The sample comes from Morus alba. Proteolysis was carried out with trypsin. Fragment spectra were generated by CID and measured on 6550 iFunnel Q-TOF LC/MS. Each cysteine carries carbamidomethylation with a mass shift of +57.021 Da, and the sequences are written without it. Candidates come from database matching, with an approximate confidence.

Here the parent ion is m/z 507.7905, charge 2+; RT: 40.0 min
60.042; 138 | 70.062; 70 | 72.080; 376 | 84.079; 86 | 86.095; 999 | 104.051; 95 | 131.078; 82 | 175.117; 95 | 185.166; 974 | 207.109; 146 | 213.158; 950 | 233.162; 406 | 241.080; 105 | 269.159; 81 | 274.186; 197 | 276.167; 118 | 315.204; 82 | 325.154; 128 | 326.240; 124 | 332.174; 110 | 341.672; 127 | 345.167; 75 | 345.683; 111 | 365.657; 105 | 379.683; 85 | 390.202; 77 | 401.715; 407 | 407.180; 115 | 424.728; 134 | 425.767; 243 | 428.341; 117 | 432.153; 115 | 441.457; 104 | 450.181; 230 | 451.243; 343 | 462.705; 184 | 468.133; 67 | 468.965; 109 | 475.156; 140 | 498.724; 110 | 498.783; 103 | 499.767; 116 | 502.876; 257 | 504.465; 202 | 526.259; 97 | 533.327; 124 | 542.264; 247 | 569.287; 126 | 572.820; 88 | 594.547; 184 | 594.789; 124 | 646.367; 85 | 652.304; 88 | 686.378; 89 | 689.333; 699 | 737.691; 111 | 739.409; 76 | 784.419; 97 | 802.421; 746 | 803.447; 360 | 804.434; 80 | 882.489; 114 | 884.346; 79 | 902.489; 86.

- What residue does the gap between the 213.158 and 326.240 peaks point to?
  A residue mass of 113.084, that of leucine or isoleucine (L/I), matches the observed gap of 113.082.

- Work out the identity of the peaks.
    72.080 Imm-V
  86.095 Imm-L/I
  175.117 y1
  185.166 a2
  213.158 b2
  276.167 y2
  326.240 b3
  345.167 y5^2
  390.202 int LFE
  401.715 y6^2
  451.243 y7^2
  498.783 precursor-H2O^2
  542.264 y4
  689.333 y5
  739.409 b6
  784.419 y6-H2O
  802.421 y6

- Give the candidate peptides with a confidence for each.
  LVLFEHTR (99%)

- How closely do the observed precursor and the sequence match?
  The calculated m/z is 507.7902, so the error is +0.6 ppm.

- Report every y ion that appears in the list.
  y1, y2, y4, y5, y6 and y7.